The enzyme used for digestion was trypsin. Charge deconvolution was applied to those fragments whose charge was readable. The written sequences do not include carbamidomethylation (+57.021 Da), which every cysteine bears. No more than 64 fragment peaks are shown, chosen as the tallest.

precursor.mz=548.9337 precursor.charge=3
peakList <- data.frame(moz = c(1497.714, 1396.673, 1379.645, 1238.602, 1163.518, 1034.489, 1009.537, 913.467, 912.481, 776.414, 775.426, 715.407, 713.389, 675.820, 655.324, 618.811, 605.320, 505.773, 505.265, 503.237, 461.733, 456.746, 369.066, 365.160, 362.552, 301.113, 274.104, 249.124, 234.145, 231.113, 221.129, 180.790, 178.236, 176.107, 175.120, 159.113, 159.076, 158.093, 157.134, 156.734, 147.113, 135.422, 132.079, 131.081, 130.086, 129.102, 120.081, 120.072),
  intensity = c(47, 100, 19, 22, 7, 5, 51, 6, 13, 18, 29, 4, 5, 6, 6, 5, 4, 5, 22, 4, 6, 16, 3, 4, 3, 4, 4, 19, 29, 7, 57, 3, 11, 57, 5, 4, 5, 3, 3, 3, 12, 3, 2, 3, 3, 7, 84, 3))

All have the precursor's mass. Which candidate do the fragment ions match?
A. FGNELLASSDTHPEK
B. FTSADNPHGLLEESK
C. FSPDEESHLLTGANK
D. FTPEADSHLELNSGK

Choose B, FTSADNPHGLLEESK. The b and y ion matches total 3 for A, 13 for B, 3 for C and 4 for D.

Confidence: 99%
Identified fragments: 120.08 immonium F | 129.10 y1-H2O | 130.09 y1-NH3 | 131.08 internal SA-CO | 147.11 y1 | 159.08 internal SA | 221.13 a2 | 231.11 b2-H2O | 234.15 y2 | 249.12 b2 | 274.10 internal SAD | 301.11 internal ADN | 456.75 y8++ | 505.27 y9++ | 605.32 y5 | 655.32 y12++ | 775.43 y7 | 912.48 y8 | 1009.54 y9 | 1238.60 y11 | 1379.65 y13-NH3 | 1396.67 y13 | 1497.71 y14